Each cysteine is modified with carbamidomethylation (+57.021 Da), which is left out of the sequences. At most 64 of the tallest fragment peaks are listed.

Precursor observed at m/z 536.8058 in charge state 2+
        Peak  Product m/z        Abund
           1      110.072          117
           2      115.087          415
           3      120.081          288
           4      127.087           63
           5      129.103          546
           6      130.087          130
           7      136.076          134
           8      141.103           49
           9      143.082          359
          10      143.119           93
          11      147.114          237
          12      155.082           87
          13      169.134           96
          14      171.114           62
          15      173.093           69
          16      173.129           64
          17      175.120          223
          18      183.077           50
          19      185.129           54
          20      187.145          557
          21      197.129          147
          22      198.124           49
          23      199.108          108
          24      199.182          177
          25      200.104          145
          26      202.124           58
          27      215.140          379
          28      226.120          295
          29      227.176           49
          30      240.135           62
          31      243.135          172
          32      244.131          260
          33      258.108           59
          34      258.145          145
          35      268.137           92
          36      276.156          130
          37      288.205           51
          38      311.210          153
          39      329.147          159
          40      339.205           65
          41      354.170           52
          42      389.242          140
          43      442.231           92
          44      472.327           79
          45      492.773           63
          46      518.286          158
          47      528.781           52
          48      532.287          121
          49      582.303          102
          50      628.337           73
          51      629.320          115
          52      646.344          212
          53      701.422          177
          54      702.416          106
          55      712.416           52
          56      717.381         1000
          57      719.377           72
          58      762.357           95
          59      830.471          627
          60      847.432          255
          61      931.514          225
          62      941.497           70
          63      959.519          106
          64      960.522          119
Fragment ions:
175.120,y1
215.140,a2
243.135,b2
288.205,y2
354.170,b3-H2O
472.327,y4
830.471,y7
959.519,y8
960.522,y8 iso1
Candidate peptides:
* LEETQALLR, probability 99%
PTMs: none
Chemical formula: C46H81N13O16
Theoretical neutral mass: 1071.5924 Da
Bond coverage: 5 of 8
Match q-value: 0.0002
Protein match: Dynactin subunit 1 (DCTN1, Q14203)
Residues: 998-1006
Precursor neutral mass: 1071.597 Da
Order not fixed by the main ion series: E3-Q5, A6-L7

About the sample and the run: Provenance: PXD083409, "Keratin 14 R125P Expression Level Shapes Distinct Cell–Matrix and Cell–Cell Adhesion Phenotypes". The biological source of the sample is Homo sapiens. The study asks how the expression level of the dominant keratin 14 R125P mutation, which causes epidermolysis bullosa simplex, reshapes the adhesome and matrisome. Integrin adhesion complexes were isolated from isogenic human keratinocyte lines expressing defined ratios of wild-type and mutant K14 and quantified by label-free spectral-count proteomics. Conditions of this sample: material: integrin adhesion complexes from keratinocytes; time: 72 h culture; extract: DTBP-crosslinked integrin adhesion complex isolation, in-gel trypsin digestion. Peptides were generated by digestion with trypsin. MS instrument: Q Exactive HF.